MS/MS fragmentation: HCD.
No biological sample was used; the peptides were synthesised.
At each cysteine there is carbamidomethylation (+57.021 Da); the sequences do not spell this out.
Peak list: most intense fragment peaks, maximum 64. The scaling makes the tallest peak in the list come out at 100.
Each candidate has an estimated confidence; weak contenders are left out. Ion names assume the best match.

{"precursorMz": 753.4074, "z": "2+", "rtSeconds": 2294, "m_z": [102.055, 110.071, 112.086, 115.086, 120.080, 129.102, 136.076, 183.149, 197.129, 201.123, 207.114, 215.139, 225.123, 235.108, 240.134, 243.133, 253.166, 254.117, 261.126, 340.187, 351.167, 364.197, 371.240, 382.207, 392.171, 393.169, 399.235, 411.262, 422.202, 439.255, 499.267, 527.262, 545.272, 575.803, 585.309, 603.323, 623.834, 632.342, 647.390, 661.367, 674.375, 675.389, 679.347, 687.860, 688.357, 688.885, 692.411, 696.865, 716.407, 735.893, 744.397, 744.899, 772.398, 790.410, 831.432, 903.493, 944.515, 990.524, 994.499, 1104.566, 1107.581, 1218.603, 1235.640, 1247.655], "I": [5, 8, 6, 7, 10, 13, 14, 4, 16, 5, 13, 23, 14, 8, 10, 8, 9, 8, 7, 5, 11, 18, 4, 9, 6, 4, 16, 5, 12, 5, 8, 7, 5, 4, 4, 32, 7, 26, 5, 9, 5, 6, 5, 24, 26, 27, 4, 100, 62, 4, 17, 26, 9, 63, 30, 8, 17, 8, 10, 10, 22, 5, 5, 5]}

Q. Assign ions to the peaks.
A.
- 603.323: y5
- 716.407: y6 +L
- 831.432: y7 +D
- 944.515: y8 +L
- 1107.581: y9 +Y
- 632.342: y10++ +R
- 688.885: y11++ +L
- 243.133: b2 +EL
- 399.235: b3 +R
- 675.389: b5 +YL
- 790.410: b6 +D
- 903.493: b7 +L
- 990.524: b8 +S
- 1104.566: b9 +N
- 1218.603: b10 +N
- 687.860: b11++ +R
- 499.267: y4-NH3
- 585.309: y5-H2O
- 623.834: y10-NH3++
- 225.123: b2-H2O
- 382.207: b3-NH3
- 545.272: b4-NH3
- 772.398: b6-H2O
- 679.347: b11-NH3++
- 102.055: a1
- 215.139: a2
- 371.240: a3
- 647.390: a5
- 744.397: p-H2O++
- 744.899: p-NH3++
- 201.123: LS internal
- 112.086: immonium R-NH3
- 136.076: immonium Y
- 688.357: b11++ isotope

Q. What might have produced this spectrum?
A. ELRYLDLSNNRL - 99%